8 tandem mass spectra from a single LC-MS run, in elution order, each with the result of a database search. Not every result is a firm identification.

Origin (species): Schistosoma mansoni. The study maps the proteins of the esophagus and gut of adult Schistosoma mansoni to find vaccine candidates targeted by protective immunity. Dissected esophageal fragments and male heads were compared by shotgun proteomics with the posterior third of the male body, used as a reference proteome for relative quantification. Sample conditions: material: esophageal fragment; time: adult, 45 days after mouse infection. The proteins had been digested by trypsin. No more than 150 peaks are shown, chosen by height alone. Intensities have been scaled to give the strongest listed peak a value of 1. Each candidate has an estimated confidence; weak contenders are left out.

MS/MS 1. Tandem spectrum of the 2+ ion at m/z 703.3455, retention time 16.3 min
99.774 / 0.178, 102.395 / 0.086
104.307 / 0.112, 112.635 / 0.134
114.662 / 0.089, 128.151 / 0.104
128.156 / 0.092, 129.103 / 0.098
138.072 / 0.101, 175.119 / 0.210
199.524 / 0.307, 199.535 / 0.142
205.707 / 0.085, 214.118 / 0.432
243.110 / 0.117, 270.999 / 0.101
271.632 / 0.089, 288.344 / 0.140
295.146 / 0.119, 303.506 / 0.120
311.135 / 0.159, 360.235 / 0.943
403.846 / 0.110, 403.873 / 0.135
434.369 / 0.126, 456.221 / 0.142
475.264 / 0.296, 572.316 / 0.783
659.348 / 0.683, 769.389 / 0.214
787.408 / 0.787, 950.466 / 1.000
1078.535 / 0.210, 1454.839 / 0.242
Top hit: VNNQYQSPN(deam)GKR (confidence 98%)
Modifications: deamidation on N9 | Calculated monoisotopic mass: 1404.6746 Da | Intensity explained: 69% | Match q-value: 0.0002
Matched peaks:
ion	m/z
y1	175.119
b2	214.118
internal NQ	243.110
b3-NH3	311.135
y3	360.235
b4	456.221
y4	475.264
y5	572.316
y6	659.348
y7-H2O	769.389
y7	787.408
y8	950.466
y9	1078.535

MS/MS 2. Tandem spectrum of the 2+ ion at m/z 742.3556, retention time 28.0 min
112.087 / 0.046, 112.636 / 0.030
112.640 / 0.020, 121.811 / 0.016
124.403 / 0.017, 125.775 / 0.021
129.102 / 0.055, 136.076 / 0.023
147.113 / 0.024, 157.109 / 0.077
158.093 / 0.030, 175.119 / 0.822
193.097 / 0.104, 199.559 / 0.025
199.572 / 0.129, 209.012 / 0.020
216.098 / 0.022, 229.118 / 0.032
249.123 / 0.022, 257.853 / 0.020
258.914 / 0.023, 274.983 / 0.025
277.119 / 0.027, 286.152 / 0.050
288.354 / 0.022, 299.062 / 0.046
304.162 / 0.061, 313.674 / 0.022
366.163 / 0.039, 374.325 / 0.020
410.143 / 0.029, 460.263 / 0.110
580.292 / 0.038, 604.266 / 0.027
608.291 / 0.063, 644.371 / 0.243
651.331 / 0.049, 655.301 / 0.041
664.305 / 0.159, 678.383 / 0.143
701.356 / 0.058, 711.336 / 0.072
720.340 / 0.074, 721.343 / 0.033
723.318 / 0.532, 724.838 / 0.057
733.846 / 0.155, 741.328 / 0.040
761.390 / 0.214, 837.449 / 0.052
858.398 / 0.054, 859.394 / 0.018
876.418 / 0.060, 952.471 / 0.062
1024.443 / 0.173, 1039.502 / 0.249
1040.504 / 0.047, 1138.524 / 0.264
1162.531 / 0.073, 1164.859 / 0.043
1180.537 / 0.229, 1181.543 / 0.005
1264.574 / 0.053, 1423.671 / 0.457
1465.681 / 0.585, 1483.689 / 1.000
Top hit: ITELEDTAERER plus a sodium ion in place of a proton (+21.982 Da), site not determined (confidence 90%)
Matched peaks:
ion	m/z
imm(R-NH3)	112.087
y1-H2O	157.109
y1-NH3	158.093
y1	175.119
y2-H2O	286.152
y2	304.162
b3	366.163
y3	460.263
a5	580.292
b5	608.291
b11++	655.301
b6	723.318
parent-NH3++	733.846
y6	761.390
y7	876.418
b9	1024.443
b10-H2O	1162.531
b10	1180.537
b10 iso1	1181.543

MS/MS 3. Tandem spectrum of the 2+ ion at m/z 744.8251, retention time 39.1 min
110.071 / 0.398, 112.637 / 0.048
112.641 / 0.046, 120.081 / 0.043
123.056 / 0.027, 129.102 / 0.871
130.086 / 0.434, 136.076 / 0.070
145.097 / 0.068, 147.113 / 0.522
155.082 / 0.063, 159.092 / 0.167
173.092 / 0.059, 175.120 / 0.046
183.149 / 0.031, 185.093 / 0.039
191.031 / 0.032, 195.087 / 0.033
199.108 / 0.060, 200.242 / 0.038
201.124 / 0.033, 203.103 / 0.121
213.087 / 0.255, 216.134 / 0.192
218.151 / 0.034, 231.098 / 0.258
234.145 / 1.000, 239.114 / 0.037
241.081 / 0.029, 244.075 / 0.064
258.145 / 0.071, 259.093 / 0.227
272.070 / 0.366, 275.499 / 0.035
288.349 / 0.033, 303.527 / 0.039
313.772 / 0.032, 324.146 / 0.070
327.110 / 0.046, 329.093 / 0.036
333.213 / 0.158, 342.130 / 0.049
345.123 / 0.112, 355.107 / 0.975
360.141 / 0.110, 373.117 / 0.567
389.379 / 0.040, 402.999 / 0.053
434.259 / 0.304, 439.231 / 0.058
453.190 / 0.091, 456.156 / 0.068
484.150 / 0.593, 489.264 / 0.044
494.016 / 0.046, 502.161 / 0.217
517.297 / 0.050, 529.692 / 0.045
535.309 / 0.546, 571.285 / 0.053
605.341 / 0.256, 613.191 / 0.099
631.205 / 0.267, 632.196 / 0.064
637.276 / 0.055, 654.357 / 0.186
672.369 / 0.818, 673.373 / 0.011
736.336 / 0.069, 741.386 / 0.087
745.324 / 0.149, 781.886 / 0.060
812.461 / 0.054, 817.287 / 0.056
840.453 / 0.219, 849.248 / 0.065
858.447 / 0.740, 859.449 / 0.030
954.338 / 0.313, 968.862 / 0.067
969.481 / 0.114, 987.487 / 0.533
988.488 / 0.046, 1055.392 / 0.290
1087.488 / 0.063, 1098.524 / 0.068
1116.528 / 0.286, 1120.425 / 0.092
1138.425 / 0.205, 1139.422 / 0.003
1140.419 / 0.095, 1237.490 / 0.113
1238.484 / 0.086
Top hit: C(pyrocam)GATEEWHTTVSK (confidence 70%)
Matched peaks:
ion	m/z
imm(H)	110.071
y1-H2O	129.102
y1-NH3	130.086
internal AT-CO	145.097
y1	147.113
internal AT-H2O	155.082
imm(W)	159.092
internal AT	173.092
internal TT-H2O	185.093
internal TV	201.124
internal TT	203.103
internal TE-H2O	213.087
y2-H2O	216.134
internal TE	231.098
y2	234.145
internal HT	239.114
internal EE-H2O	241.081
a3	244.075
internal EE	259.093
b3	272.070
internal WH	324.146
y3	333.213
internal TEE-H2O	342.130
a4	345.123
b4-H2O	355.107
internal TEE	360.141
b4	373.117
y4	434.259
internal HTTV	439.231
internal EWH	453.190
b5-H2O	484.150
b5	502.161
y5-H2O	517.297
y5	535.309
b6-H2O	613.191
b6	631.205
y6-H2O	654.357
y6	672.369
y6 iso1	673.373
b7	817.287
y7	858.447
y7 iso1	859.449
b8	954.338
y8-H2O	969.481
y8	987.487
y8 iso1	988.488
b9	1055.392
y9-H2O	1098.524
y9	1116.528
b10-H2O	1138.425
b10-H2O iso1	1139.422
b11-H2O	1237.490
b11-H2O iso1	1238.484

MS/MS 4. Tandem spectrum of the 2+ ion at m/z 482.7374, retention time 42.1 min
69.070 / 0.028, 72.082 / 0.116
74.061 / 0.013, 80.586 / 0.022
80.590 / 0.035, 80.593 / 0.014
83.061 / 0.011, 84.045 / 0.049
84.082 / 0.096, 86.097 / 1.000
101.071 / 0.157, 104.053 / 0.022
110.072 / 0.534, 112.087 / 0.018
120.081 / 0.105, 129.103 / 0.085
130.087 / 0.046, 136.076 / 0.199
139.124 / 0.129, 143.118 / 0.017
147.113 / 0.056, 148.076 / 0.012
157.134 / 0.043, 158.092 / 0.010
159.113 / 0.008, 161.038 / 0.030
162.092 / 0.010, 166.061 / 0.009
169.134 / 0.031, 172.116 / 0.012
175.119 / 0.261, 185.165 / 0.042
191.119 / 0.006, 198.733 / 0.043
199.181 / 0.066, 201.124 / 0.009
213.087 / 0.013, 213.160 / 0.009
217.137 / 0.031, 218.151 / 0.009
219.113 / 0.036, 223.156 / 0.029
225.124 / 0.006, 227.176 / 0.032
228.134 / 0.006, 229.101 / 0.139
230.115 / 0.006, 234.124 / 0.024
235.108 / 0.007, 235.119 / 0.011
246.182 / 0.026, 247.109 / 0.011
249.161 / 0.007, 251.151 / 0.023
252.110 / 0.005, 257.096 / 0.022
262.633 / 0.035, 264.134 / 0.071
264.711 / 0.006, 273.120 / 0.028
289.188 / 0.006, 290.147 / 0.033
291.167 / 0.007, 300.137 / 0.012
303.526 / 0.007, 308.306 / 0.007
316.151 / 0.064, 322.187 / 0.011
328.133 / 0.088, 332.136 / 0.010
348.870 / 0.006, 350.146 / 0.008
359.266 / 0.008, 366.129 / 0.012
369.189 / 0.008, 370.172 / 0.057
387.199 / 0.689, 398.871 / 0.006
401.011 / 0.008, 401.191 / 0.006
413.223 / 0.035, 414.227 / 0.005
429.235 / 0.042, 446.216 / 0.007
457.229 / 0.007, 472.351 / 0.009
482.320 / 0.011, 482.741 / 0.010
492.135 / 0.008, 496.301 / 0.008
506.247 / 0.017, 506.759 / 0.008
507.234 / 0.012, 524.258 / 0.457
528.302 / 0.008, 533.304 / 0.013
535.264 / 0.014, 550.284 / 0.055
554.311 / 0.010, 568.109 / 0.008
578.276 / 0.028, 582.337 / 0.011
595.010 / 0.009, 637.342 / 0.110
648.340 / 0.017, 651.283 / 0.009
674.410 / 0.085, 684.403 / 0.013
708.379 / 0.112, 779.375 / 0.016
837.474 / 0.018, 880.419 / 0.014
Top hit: C(pyrocam)IAIHPDR (confidence 75%)
Matched peaks:
ion	m/z
imm(L/I)	86.097
imm(H)	110.072
imm(R-NH3)	112.087
y1-NH3	158.092
y1	175.119
internal PD	213.087
internal IH-CO	223.156
a2	229.101
internal HP	235.119
internal IH	251.151
b2	257.096
y4++	262.633
y2-NH3	273.120
y2	290.147
a3	300.137
internal AIH	322.187
b3	328.133
internal HPD	350.146
y3-H2O	369.189
y3-NH3	370.172
y3	387.199
parent++	482.741
y4-H2O	506.247
y4-NH3	507.234
y4	524.258
a5	550.284
b5	578.276
y5	637.342
y6	708.379

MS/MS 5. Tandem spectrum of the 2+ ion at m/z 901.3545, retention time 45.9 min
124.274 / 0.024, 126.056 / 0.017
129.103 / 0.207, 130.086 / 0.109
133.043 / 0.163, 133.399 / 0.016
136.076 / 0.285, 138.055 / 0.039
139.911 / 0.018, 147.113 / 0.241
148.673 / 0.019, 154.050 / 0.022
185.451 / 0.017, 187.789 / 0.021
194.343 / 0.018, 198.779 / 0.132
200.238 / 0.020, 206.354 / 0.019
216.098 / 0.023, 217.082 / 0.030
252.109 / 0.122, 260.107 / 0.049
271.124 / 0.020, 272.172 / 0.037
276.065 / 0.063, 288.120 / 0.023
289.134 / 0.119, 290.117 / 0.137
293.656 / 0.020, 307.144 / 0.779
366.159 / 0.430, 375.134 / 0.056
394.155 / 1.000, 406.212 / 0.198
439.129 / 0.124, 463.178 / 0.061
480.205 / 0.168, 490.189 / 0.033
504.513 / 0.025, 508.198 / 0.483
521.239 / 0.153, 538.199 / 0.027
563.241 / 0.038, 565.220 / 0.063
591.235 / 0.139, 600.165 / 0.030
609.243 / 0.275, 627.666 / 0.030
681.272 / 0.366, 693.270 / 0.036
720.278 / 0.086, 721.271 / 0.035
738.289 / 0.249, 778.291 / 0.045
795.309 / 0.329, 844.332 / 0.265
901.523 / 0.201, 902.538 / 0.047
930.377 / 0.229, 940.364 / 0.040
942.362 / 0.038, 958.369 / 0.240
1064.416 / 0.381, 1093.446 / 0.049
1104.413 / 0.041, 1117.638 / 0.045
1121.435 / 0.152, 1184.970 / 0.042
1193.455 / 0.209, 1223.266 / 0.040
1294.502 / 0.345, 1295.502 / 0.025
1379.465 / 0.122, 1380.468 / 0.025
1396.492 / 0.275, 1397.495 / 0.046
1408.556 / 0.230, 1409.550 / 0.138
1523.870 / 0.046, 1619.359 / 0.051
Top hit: C(pyrocam)LHNTEGYYC(cam)DVC(cam)K (confidence 70%)
Matched peaks:
ion	m/z
y1-H2O	129.103
y1-NH3	130.086
imm(C(cam))	133.043
imm(Y)	136.076
y1	147.113
internal NT	216.098
internal HN	252.109
internal VC(cam)	260.107
internal C(cam)D	276.065
internal TEG	288.120
y2-H2O	289.134
y2-NH3	290.117
y2	307.144
a3	366.159
internal C(cam)DV	375.134
b3	394.155
y3	406.212
internal YC(cam)D	439.129
a4	480.205
b4-H2O	490.189
b4	508.198
y4	521.239
internal YC(cam)DV	538.199
b5-H2O	591.235
b5	609.243
y5	681.272
b6-H2O	720.278
b6	738.289
b7	795.309
y6	844.332
a8	930.377
b8-H2O	940.364
b8	958.369
y8	1064.416
a9	1093.446
b9-NH3	1104.413
b9	1121.435
y9	1193.455
y10	1294.502
y10 iso1	1295.502
b11-NH3	1379.465
b11-NH3 iso1	1380.468
b11	1396.492
b11 iso1	1397.495
y11	1408.556
y11 iso1	1409.550

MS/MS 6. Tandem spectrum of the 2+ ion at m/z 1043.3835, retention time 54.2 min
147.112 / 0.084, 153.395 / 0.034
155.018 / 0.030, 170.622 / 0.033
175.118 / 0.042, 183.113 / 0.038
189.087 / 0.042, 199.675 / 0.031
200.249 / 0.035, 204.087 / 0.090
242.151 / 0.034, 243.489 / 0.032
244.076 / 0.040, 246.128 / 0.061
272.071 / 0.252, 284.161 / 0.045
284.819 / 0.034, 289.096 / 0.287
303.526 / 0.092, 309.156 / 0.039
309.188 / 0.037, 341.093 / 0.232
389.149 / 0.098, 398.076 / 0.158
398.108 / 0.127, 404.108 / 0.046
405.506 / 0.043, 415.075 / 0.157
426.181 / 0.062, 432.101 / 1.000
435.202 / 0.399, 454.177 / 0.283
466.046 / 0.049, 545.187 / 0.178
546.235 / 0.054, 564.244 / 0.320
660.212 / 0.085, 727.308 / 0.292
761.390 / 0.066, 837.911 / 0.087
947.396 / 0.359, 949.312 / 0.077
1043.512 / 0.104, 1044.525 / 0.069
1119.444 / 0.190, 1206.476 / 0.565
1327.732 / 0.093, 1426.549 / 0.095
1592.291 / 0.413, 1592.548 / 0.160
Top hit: C(cam)Q(-nh3)C(cam)LDGYSGDGYYEC(cam)QK (confidence 75%)
Matched peaks:
ion	m/z
y1	147.112
a2	244.076
b2	272.071
internal C(cam)Q	289.096
internal C(cam)LD	389.149
a3	404.108
b3-NH3	415.075
b3	432.101
y3	435.202
b4	545.187
y4-H2O	546.235
y4	564.244
b5	660.212
y5	727.308
y7	947.396
b8-H2O	949.312
y9	1119.444
y10	1206.476
y12	1426.549

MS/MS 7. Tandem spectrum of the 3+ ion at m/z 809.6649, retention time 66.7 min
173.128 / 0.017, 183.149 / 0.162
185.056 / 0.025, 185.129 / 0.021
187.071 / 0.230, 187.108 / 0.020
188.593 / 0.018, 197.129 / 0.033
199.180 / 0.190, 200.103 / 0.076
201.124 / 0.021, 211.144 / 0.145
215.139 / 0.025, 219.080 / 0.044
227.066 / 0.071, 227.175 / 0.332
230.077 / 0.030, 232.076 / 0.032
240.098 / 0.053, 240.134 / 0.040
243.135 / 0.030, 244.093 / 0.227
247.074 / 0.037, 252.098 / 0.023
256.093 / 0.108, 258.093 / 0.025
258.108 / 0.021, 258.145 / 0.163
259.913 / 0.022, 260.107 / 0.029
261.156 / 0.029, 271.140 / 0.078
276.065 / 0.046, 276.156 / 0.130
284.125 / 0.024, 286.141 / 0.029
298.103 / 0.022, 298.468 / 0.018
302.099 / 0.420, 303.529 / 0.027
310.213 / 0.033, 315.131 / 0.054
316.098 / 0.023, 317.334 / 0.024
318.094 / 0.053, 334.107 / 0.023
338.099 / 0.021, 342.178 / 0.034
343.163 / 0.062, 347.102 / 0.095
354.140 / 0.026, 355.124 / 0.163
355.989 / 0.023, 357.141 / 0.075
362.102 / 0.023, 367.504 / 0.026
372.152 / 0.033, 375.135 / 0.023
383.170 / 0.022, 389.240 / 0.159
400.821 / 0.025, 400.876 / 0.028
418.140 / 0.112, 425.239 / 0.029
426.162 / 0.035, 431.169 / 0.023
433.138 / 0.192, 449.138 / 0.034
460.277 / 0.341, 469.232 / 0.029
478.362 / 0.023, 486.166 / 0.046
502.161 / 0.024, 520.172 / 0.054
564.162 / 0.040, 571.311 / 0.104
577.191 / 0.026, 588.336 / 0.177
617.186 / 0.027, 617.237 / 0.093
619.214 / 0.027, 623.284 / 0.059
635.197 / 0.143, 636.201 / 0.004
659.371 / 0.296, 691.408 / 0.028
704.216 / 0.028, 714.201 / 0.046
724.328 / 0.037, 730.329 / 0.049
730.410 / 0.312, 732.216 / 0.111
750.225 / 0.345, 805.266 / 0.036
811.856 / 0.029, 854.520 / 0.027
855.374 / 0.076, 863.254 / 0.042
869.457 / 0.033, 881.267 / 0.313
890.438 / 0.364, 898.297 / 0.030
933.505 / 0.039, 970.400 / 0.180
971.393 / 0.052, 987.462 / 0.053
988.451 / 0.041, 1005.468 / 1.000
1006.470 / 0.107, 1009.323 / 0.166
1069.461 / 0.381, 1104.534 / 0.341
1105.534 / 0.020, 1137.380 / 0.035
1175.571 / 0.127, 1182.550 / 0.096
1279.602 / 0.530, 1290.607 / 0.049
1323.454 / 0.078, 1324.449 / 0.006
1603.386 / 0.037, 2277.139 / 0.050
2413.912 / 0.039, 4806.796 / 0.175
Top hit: N(deam)ADMSDDMQQDAVDC(cam)AAQALEK (confidence 99%)
Modifications: deamidation on N1 and carbamidomethylation on C15 | Calculated monoisotopic mass: 2425.9672 Da | Intensity explained: 62% | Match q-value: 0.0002
Matched peaks:
ion	m/z
internal AL	185.129
b2	187.071
internal AQ	200.103
internal LE-CO	215.139
internal MS	219.080
internal C(cam)A	232.076
internal LE	243.135
internal QD	244.093
internal DM	247.074
y2-H2O	258.145
internal MQ	260.107
internal AAQ	271.140
internal DC(cam)	276.065
y2	276.156
internal DAV	286.141
b3	302.099
internal QDA	315.131
internal DMS-H2O	316.098
internal SDD	318.094
internal DMS	334.107
internal AAQA	342.178
internal DC(cam)A	347.102
internal DDM	362.102
internal QQD	372.152
internal DMQ	375.135
y3	389.240
internal DC(cam)AA	418.140
internal C(cam)AAQ	431.169
b4	433.138
y4	460.277
b5-H2O	502.161
b5	520.172
y5-NH3	571.311
y5	588.336
b6-H2O	617.186
b6	635.197
b6 iso1	636.201
y6	659.371
y7	730.410
b7-H2O	732.216
b7	750.225
b8-H2O	863.254
b8	881.267
y8	890.438
y9-H2O	987.462
y9-NH3	988.451
y9	1005.468
y9 iso1	1006.470
b9	1009.323
y10	1104.534
y10 iso1	1105.534
b10	1137.380
y11	1175.571
y12	1290.607
b12	1323.454
b12 iso1	1324.449

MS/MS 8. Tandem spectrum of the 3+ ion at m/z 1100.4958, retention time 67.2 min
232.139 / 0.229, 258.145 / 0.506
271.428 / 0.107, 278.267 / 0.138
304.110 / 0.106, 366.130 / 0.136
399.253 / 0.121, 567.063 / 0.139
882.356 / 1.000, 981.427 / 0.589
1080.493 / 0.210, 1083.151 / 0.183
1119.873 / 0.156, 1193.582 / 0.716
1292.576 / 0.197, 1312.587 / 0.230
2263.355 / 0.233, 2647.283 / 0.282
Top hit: SGIYSDTDC(cam)EGTLDALDHGVLVVGYGEEN(deam)GR (confidence 60%)
Matched peaks:
ion	m/z
y2	232.139
b3	258.145
internal YSD	366.130
y8	882.356
y9	981.427
y10	1080.493
y11	1193.582